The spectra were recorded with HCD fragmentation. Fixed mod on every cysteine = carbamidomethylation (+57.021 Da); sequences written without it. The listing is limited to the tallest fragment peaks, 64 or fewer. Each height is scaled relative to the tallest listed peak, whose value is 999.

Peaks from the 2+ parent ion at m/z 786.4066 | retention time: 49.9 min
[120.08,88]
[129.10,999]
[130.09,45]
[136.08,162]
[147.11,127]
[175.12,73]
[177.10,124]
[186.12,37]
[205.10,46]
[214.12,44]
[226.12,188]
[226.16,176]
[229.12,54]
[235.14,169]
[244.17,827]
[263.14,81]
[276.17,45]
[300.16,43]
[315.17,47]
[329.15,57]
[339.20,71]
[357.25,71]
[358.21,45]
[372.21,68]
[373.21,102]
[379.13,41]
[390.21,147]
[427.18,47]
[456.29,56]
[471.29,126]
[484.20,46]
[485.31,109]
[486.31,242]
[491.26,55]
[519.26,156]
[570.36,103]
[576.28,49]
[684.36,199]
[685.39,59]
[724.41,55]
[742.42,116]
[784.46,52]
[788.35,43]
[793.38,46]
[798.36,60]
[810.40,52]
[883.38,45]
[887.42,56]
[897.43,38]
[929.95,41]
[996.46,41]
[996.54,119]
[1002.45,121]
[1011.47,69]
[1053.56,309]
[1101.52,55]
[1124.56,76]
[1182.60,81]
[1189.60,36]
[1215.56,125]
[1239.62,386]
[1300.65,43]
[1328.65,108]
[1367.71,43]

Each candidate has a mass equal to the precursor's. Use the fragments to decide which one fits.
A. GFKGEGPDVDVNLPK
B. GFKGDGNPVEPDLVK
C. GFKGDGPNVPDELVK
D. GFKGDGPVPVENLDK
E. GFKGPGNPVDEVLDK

A fits best.

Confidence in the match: high, 99%
Peak annotations: 120.08 [immonium F]; 129.10 [y1-H2O]; 130.09 [y1-NH3]; 147.11 [y1]; 177.10 [a2]; 186.12 [internal KG]; 205.10 [b2]; 214.12 [internal VN]; 226.16 [y2-H2O]; 244.17 [y2]; 276.17 [internal FK]; 315.17 [internal KGE]; 329.15 [internal DVN]; 357.25 [y3]; 372.21 [b4-H2O]; 390.21 [b4]; 427.18 [internal PDVD]; 471.29 [y4]; 491.26 [a5]; 519.26 [b5]; 570.36 [y5]; 576.28 [b6]; 684.36 [y13++]; 685.39 [y6]; 784.46 [y7]; 788.35 [b8]; 887.42 [b9]; 996.54 [y9]; 1002.45 [b10]; 1053.56 [y10]; 1101.52 [b11]; 1182.60 [y11]; 1215.56 [b12]; 1239.62 [y12]; 1300.65 [a13]; 1328.65 [b13]; 1367.71 [y13]